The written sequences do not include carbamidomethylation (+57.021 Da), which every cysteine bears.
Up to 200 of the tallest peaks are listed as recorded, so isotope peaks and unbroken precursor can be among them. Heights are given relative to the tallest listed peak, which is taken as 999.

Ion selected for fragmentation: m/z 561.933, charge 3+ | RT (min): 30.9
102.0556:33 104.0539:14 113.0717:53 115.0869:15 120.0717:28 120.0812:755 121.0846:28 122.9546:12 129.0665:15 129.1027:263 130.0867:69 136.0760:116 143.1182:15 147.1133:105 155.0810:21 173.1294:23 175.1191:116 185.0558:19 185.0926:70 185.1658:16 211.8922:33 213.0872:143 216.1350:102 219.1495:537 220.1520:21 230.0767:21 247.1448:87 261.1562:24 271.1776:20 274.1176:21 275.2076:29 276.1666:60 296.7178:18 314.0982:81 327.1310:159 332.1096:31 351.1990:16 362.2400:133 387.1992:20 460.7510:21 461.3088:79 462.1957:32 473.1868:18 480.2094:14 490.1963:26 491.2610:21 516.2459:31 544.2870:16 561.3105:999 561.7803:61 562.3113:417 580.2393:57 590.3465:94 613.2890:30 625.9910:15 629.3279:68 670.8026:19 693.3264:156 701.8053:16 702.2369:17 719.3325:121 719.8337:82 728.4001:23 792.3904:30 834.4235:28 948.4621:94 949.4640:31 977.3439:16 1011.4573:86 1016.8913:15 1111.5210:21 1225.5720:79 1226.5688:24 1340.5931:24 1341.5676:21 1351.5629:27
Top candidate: FVPDNYNDEEVSKK - firm, 99%
PTMs: none
Intensity explained: 55%
Organism: Clostridioides difficile
Residues whose order the peaks leave open: F1-V2, D8-E9
Annotation: 102.0556: immonium E, 120.0812: immonium F, 121.0846: immonium F 13C, 129.1027: y1-H2O, 130.0867: y1-NH3, 136.0760: immonium Y, 147.1133: y1, 185.0926: PD-CO internal, 213.0872: PD internal, 216.1350: SK internal, 219.1495: a2, 220.1520: a2 13C, 230.0767: DN internal, 247.1448: b2, 275.2076: y2, 327.1310: PDN internal, 351.1990: y6-H2O(2+), 362.2400: y3, 461.3088: y4, 473.1868: DEEV internal, 490.1963: PDNY internal, 590.3465: y5, 613.2890: y10(2+), 670.8026: y11(2+), 719.3325: y12(2+), 719.8337: y12(2+) 13C, 834.4235: y7, 948.4621: y8, 949.4640: y8 13C, 1111.5210: y9, 1225.5720: y10, 1226.5688: y10 13C, 1340.5931: y11

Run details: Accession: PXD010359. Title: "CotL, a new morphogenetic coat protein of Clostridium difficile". Taxonomy: Clostridioides difficile 630. Conditions of this sample: strain: 630; material: spores; extract: total spore proteins, urea 8 M. Protease used: trypsin. The mass spectrometer used was Q Exactive HF, with HCD as the fragmentation method.